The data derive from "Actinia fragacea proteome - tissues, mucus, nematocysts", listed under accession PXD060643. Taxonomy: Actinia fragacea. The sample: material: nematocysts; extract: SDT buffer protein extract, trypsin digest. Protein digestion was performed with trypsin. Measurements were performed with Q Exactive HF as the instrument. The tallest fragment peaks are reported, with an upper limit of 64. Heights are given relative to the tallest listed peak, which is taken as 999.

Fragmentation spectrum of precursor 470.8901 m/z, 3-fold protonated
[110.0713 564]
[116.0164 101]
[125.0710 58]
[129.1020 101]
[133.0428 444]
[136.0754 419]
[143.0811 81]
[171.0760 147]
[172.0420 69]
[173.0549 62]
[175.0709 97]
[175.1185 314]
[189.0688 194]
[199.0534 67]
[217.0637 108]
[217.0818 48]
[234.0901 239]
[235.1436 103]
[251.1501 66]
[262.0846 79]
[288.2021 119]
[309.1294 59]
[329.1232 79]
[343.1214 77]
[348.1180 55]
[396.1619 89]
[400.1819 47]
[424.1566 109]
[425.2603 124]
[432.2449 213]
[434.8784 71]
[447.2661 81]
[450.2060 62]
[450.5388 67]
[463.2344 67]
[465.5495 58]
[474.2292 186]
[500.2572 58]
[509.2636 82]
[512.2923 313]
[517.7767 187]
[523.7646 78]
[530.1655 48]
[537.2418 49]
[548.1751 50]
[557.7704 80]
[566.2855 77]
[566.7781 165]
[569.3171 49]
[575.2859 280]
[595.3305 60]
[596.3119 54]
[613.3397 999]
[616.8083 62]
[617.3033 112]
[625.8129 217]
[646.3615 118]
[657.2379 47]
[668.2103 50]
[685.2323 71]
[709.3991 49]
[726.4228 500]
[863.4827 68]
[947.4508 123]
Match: C(+57.02)TDGNHLTSHLR - confident
Molecular formula: C56H91N21O20S | Theoretical neutral mass: 1409.6470 Da | Precursor error: +1.0 ppm | Bond coverage: 10 of 11 | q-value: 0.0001 | Neutral mass: 1409.648 Da | Order taken from the database: G4-N5
Labelled peaks:
[110.0713 564] immonium H
[116.0164 101] unknown
[125.0710 58] unknown
[129.1020 101] unknown
[133.0428 444] a1+
[136.0754 419] unknown
[143.0811 81] unknown
[171.0760 147] unknown
[172.0420 69] unknown
[173.0549 62] internal DG
[175.0709 97] unknown
[175.1185 314] y1+
[189.0688 194] unknown
[199.0534 67] unknown
[217.0637 108] unknown
[217.0818 48] internal TD
[234.0901 239] a2+
[235.1436 103] unknown
[251.1501 66] internal HL
[262.0846 79] b2+
[288.2021 119] y2+
[309.1294 59] internal GNH
[329.1232 79] unknown
[343.1214 77] b6++
[348.1180 55] unknown
[396.1619 89] unknown
[400.1819 47] unknown
[424.1566 109] internal DGNH
[425.2603 124] y3+
[432.2449 213] y7++
[434.8784 71] unknown
[447.2661 81] unknown
[450.2060 62] unknown
[450.5388 67] unknown
[463.2344 67] unknown
[465.5495 58] unknown
[474.2292 186] unknown
[500.2572 58] unknown
[509.2636 82] y9-NH3++
[512.2923 313] y4+
[517.7767 187] y9++
[523.7646 78] unknown
[530.1655 48] b5-H2O+
[537.2418 49] unknown
[548.1751 50] b5+
[557.7704 80] unknown
[566.2855 77] y10-H2O++
[566.7781 165] y10-NH3++
[569.3171 49] unknown
[575.2859 280] y10++
[595.3305 60] y5-H2O+
[596.3119 54] y5-NH3+
[613.3397 999] y5+
[616.8083 62] y11-H2O++
[617.3033 112] y11-NH3++
[625.8129 217] y11++
[646.3615 118] unknown
[657.2379 47] a6+
[668.2103 50] b6-NH3+
[685.2323 71] b6+
[709.3991 49] y6-NH3+
[726.4228 500] y6+
[863.4827 68] y7+
[947.4508 123] unknown